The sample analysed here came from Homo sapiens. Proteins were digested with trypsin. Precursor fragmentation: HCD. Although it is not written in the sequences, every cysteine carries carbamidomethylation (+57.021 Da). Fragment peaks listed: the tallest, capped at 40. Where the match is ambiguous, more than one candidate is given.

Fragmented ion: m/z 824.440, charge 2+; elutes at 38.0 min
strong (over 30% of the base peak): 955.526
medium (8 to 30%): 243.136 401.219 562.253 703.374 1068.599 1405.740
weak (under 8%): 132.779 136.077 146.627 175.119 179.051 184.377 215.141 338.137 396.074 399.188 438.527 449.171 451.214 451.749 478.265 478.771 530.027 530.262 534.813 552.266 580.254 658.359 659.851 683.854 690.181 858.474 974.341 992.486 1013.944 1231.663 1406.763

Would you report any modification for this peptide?
None to report.

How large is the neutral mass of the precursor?
Taking the proton mass 1.00728 off the m/z and then multiplying by 2 gives 1646.865 Da.

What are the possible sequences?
{"LESSYLPSIKEPER": 0.99}

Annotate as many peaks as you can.
imm. Y (136.08), y1 (175.12), a2 (215.14), b2 (243.14), int. SSY (338.14), b4-18 (399.19), y3 (401.22), y8^2 (478.27), y4 (530.26), y9^2 (534.81), a5 (552.27), b5-18 (562.25), b5 (580.25), y5 (658.36), y11^2 (659.85), y12^2 (703.37), y7 (858.47), y8 (955.53), y9 (1068.60), y10 (1231.66), y12 (1405.74)

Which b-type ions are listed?
b2 and b5.

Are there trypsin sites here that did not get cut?
Count: 1. Location: after K10.

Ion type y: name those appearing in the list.
y1, y3, y4, y5, y7, y8, y9, y10, y11 and y12.

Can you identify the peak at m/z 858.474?
What appears at m/z 858.474 is y7, namely the last 7 residues (SIKEPER), charge 1+.